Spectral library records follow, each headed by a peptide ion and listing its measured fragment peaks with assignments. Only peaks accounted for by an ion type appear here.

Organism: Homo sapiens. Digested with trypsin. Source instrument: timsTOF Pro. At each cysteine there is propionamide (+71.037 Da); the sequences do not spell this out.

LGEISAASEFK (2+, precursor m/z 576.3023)
294.186 7 y2
300.155 29 b3
423.225 7 y3
510.257 16 y4
581.294 42 y5
624.340 4 b7-H2O
652.329 11 y6
721.361 12 y7-H2O
739.364 100 y7
852.444 71 y8
981.485 11 y9
982.491 12 y9 isotope
1038.505 46 y10
Confidence: very high

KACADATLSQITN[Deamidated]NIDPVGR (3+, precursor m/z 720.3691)
357.669 3 b7-H2O(2+)
414.207 10 b8-H2O(2+)
423.215 4 b8(2+)
428.261 31 y4
430.226 7 internal TLSQ
445.225 5 b4
457.727 6 b9-H2O(2+)
458.226 9 internal QITN[Deamidated]
466.734 15 b9(2+)
493.751 27 y9(2+)
530.758 14 b10(2+)
543.293 45 y5
550.290 8 y10(2+)
560.254 3 b5
587.306 17 b11(2+)
605.318 4 y11-H2O(2+)
629.322 6 b12-NH3(2+)
631.296 12 b6
637.824 19 b12(2+)
649.321 3 y12-NH3(2+)
656.368 29 y6
704.343 3 a7
714.324 21 b7-H2O
732.334 31 b7
770.415 15 y7
827.413 8 b8-H2O
845.419 41 b8
867.434 4 y8-H2O
885.441 60 y8
914.439 11 b9-H2O
932.456 17 b9
968.482 6 y9-H2O
969.468 11 y9-NH3
986.491 100 y9
1042.505 6 b10-H2O
1060.510 46 b10
1099.570 17 y10
1173.594 18 b11
1227.630 3 y11
Confidence: high

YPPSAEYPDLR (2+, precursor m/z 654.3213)
233.128 5 a2
261.125 7 b2
282.144 2 internal PPS
288.204 29 y2
385.172 5 internal PSAE
445.206 2 b4
482.224 5 internal PPSAE
483.250 4 y4-NH3
500.285 7 y4
524.261 19 y9(2+)
548.235 3 internal PSAEY
563.785 2 y10-H2O(2+)
572.787 79 y10(2+)
645.287 7 b6
663.348 23 y5
774.378 1 y6-H2O
780.362 3 a7
792.390 10 y6
808.351 3 b7
845.410 2 y7-H2O
863.426 13 y7
950.459 24 y8
1020.426 4 b9
1029.500 3 y9-H2O
1047.510 100 y9
1144.570 3 y10
Confidence: very high

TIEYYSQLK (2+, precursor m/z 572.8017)
260.196 8 y2
344.183 7 b3
361.152 5 internal YSQ-H2O
379.164 9 internal YSQ
475.286 19 y4
542.222 5 internal YYSQ
638.351 40 y5
801.415 42 y6
912.453 21 y7-H2O
930.456 100 y7
Confidence: very high

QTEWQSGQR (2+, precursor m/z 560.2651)
303.176 11 y2
316.129 6 internal EW
341.147 11 b3-H2O
359.158 5 b3
360.199 20 y3
372.677 6 y6-NH3(2+)
447.233 100 y4
528.214 13 b4-NH3
551.257 81 precursor-H2O(2+)
557.281 6 y5-H2O
558.265 40 y5-NH3
575.290 100 y5
655.285 6 b5-H2O
761.371 100 y6
872.411 6 y7-H2O
890.412 98 y7
973.445 5 y8-H2O
991.447 19 y8
Confidence: very high